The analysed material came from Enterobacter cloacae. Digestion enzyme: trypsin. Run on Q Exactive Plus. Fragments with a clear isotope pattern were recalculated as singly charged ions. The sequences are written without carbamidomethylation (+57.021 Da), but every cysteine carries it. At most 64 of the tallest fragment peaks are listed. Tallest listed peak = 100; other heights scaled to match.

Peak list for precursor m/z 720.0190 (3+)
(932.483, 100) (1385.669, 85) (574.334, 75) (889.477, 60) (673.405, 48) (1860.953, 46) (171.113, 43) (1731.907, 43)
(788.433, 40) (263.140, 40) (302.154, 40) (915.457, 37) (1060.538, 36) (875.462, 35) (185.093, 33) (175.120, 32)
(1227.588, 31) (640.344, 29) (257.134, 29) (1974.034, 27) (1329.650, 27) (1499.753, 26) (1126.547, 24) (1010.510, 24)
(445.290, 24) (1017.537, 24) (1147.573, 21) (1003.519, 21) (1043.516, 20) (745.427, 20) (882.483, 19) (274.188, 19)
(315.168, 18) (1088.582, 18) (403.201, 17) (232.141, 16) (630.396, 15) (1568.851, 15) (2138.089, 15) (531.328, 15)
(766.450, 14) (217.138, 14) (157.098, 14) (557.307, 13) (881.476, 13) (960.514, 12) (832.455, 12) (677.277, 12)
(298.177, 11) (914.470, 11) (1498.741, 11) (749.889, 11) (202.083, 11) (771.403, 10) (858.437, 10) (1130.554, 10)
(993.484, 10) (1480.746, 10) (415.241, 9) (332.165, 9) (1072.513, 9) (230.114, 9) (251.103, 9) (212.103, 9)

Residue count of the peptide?
Residues: 21.

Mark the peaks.
171.113: b2; 175.120: y1; 251.103: int. SY; 274.188: y2; 302.154: b3; 332.165: int. MLS; 403.201: int. AMLS; 415.241: b4; 445.290: y3; 557.307: y4-17; 574.334: y4; 673.405: y5; 771.403: y6-17; 788.433: y6; 858.437: y7-17; 875.462: y7; 914.470: y8-18; 915.457: y8-17; 932.483: y8; 993.484: b10-18; 1003.519: y9; 1043.516: y10-17; 1060.538: y10; 1130.554: y11-17; 1147.573: y11

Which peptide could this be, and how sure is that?
* VAMLSYSTGTSGAGSDVEK(+43.01)VR | probable

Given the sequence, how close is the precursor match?
By calculation the m/z is 720.0197, which means an error of -0.9 ppm.